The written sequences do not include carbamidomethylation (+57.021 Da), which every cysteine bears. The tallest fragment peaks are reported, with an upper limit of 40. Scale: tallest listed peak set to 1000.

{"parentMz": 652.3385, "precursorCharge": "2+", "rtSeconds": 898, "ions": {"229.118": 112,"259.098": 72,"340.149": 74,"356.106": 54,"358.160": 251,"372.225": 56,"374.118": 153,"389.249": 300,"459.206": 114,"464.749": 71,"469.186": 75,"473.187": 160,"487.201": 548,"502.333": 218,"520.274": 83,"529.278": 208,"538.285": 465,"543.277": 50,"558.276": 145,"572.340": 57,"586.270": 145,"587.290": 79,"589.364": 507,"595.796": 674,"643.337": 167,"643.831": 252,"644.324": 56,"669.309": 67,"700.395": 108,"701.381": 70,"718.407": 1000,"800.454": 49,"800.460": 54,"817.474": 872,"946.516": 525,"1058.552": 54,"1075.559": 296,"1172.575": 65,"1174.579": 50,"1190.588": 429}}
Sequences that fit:
  IDEEVESINKK [0.99]
Mods: none; Calculated mass: 1302.6667 Da; Mass error: -3.3 ppm; Explained intensity: 93%; Bond coverage: 8 of 10; Residues the ladder does not order: N9-K11
Fragment assignments:
718.407: y6
817.474: y7
595.796: y10(2+)
487.201: b4
946.516: y8
589.364: y5
538.285: y9(2+)
1190.588: y10
389.249: y3
1075.559: y9
643.831: precursor-NH3(2+)
358.160: b3
502.333: y4
529.278: y9-H2O(2+)
643.337: precursor-H2O(2+)
473.187: int DEEV
374.118: int DEE
558.276: a5
586.270: b5
459.206: a4
229.118: b2
700.395: y6-H2O
469.186: b4-H2O
340.149: b3-H2O
701.381: y6-NH3
1172.575: y10-H2O
572.340: y5-NH3
372.225: y3-NH3
356.106: int DEE-H2O
800.454: y7-NH3

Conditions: Organism(s): Flavobacterium sp. F52. Experimental condition: strain: DSM2064 (UW101); material: whole cells; medium: minimal A medium with xyloglucan. Enzyme: trypsin. Instrument: Orbitrap Fusion.